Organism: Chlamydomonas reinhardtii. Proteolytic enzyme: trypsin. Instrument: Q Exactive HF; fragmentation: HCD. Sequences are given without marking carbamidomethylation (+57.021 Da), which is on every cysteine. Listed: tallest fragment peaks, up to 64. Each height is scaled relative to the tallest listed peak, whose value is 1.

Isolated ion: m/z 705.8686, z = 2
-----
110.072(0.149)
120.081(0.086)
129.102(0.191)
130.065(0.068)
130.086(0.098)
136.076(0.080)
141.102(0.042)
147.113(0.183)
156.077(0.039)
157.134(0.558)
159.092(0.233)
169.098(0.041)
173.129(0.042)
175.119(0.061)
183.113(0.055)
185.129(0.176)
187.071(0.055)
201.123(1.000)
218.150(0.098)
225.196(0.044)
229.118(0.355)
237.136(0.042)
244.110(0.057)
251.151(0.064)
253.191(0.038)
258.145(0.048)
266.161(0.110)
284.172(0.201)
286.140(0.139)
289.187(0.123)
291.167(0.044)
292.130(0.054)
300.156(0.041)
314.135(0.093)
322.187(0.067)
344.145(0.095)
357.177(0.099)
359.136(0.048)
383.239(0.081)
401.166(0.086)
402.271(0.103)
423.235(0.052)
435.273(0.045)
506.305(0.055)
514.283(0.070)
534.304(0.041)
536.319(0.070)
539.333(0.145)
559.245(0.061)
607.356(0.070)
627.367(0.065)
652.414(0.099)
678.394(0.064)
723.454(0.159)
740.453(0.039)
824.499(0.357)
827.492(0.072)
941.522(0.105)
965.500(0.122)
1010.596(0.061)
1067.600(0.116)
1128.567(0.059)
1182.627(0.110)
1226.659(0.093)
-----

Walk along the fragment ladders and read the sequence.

The uncharged mass of the precursor at m/z 705.8686 (2+) is 1409.723 Da.

y series (read from the C-terminus; start 19.018, water plus a proton):
y1 147.113: +128.095 = K
y2 218.150: +71.037 = A
y3 289.187: +71.037 = A
y4 402.271: +113.084 = L/I
y5 539.333: +137.062 = H
y6 652.414: +113.081 = L/I
y7 723.454: +71.040 = A
y8 824.499: +101.045 = T
y10 1067.600: +243.101 = a gap that may be D + Q, or E + N, or G + W (this step gives no order)
y11 1182.627: +115.027 = D
MH+ - last y ion: 228.10 = a gap that may be D + L/I, or E + V, or M + P, or N + N (this step gives no order)

b ladder, starting at 1.007 for a proton, read from the N-terminus:
b2 229.118: +228.111 = a gap that may be D + L/I, or E + V, or M + P (this step gives no order)
b3 344.145: +115.027 = D
b4 401.166: +57.021 = G

The complement of y 824.499 lies 186.07 from b 401.166: W

These steps get as far as [228.111 Da]DGWTALHLAAK, leaving the gaps open. Read L as L or I.

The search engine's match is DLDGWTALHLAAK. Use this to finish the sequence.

228.111 Da is DL, whose residues add up to 228.111.
Whole peptide: calculated 1409.730 Da, measured 1409.723.

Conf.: fairly confident
Assigned peaks: 110.072 -> immonium H | 129.102 -> y1-H2O | 130.086 -> y1-NH3 | 147.113 -> y1 | 159.092 -> immonium W | 201.123 -> a2 | 218.150 -> y2 | 229.118 -> b2 | 244.110 -> internal GW | 251.151 -> internal LH | 286.140 -> internal LDG | 289.187 -> y3 | 322.187 -> internal ALH | 344.145 -> b3 | 359.136 -> internal DGW | 401.166 -> b4 | 402.271 -> y4 | 423.235 -> internal TALH | 435.273 -> internal ALHL | 534.304 -> y10^2 | 539.333 -> y5 | 652.414 -> y6 | 723.454 -> y7 | 824.499 -> y8 | 1067.600 -> y10 | 1182.627 -> y11
Another precursor seems to contribute: AIDGLNSLLMVHK (2+), giving 185.129 -> b2 | 284.172 -> y2 | 300.156 -> b3 | 357.177 -> b4 | 383.239 -> y3 | 514.283 -> y4 | 627.367 -> y5 | 740.453 -> y6 | 941.522 -> y8 | 1226.659 -> y11